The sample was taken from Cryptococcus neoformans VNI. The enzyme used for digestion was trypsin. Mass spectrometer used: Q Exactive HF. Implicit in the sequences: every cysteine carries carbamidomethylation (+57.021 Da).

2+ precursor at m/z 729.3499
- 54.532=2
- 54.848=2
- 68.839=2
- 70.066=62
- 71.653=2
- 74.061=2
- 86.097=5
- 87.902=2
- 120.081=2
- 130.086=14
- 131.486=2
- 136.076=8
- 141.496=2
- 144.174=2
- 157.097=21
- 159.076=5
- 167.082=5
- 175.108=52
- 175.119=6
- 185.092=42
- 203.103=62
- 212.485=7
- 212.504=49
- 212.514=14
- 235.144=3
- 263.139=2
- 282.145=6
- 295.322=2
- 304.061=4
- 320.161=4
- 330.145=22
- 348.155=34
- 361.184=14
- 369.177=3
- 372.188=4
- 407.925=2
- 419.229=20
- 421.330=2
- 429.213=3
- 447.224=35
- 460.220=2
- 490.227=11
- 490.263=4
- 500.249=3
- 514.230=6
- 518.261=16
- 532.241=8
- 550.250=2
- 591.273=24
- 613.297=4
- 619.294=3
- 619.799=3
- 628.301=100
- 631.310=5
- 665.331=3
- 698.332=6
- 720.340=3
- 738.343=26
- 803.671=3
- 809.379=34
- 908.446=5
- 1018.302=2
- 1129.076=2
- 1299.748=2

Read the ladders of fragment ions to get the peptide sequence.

With a charge of 2+, the precursor at m/z 729.3499 amounts to 1456.685 Da as a neutral molecule.

The y series is read from the C-terminus and starts from water plus a proton (19.018):
y1 175.119: +156.101 = R
y? 361.184: +186.065 = maybe W, or A + D, or E + G; order not shown
y? 490.227: +129.043 = E
y? 591.273: +101.046 = T
y? 738.343: +147.070 = F
y? 809.379: +71.036 = A
y? 908.446: +99.067 = V
From the final y ion to the whole peptide (MH+): 549.25 = residues not identified by this step

Here is the b series, read from the N-terminus and starting from a proton (1.007):
b2 203.103: +202.096 = maybe A + M, or T + T; order not shown
b? 550.250: +347.147 = residues not identified by this step

From these steps alone: [202.096][347.147]VAFTE[186.065]R.

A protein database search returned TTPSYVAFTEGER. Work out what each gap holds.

Gap 202.096 -> TT (202.095)
Gap 347.147 -> PSY (347.148)
Gap 186.065 -> GE (186.064)
Its calculated mass is 1456.683 Da, and the precursor gives 1456.685.

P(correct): 99%
Assigned peaks: y1 175.119; y3 361.184; y4 490.227; y5 591.273; y6 738.343; y7 809.379; y8 908.446; y11^2 628.301; b2 203.103; b5 550.250; y11-H2O^2 619.294; b2-H2O 185.092; b3-H2O 282.145; b4-H2O 369.177; b5-H2O 532.241; b6-H2O 631.310; a1 74.061; a2 175.108; prec-H2O^2 720.340; internal YV-CO 235.144; internal YV 263.139; internal AFT 320.161; internal PSY-H2O 330.145; internal PSY 348.155; internal VAFT 419.229; internal PSYV 447.224; internal PSYVA 518.261; internal PSYVAF 665.331; imm P 70.066; imm F 120.081; imm Y 136.076; y11-H2O^2+i 619.799